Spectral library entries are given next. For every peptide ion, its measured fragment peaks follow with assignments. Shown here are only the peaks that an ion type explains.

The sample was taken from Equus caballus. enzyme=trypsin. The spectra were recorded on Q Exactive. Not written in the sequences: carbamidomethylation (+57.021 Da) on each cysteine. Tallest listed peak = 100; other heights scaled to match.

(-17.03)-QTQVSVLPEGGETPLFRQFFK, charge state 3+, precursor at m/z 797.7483
101.071(39) (imm. Q)|120.081(12) (imm. F)|
129.102(18) (y1-H2O)|130.086(14) (y1-NH3)|
147.112(19) (y1)|159.112(16) (int(VS-CO))|
185.091(11) (a2)|187.107(27) (int(VS))|
195.076(15) (b2-H2O)|199.107(26) (int(TP))|
213.086(23) (b2)|227.102(26) (int(PE))|
284.123(11) (int(PEG))|294.180(10) (y2)|
323.134(100) (b3-H2O)|341.144(84) (b3)|
412.218(16) (a4)|440.212(24) (b4)|
470.187(9) (int(PEGGE))|509.234(36) (b5-H2O)|
527.245(11) (b5)|608.308(13) (b6-H2O)|
713.875(10) (y12++)|826.922(36) (y14++)|
883.462(9) (y15++)|1082.611(36) (y8)|
1183.655(9) (y9)|1426.741(17) (y12)|
1555.780(9) (y13)|1652.835(12) (y14)
Match confidence: 0.99

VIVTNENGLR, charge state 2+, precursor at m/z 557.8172
175.119(25) (y1)|185.165(100) (a2)|
213.160(42) (b2)|216.098(6) (int(TN))|
288.204(11) (y2)|459.268(10) (y4)|
588.313(8) (y5)|702.354(18) (y6)|
803.403(37) (y7)|902.470(72) (y8)
Match confidence: 0.99

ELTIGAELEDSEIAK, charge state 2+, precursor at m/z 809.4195
101.072(10) (int(GA-CO))|102.056(21) (a1)|
129.066(16) (int(GA))|129.103(24) (y1-H2O)|
147.113(15) (y1)|171.113(6) (int(IG))|
215.140(100) (a2)|218.150(13) (y2)|
225.124(37) (b2-H2O)|243.135(53) (b2)|
258.109(14) (int(GAE))|272.161(9) (int(TIG))|
326.172(82) (b3-H2O)|331.235(16) (y3)|
344.182(31) (b3)|358.161(6) (int(LED))|
439.257(13) (b4-H2O)|547.310(16) (y5)|
662.336(20) (y6)|791.378(16) (y7)|
904.464(18) (y8)|1033.510(10) (y9)|
1104.542(11) (y10)|1161.566(78) (y11)|
1274.650(10) (y12)
Match confidence: 0.99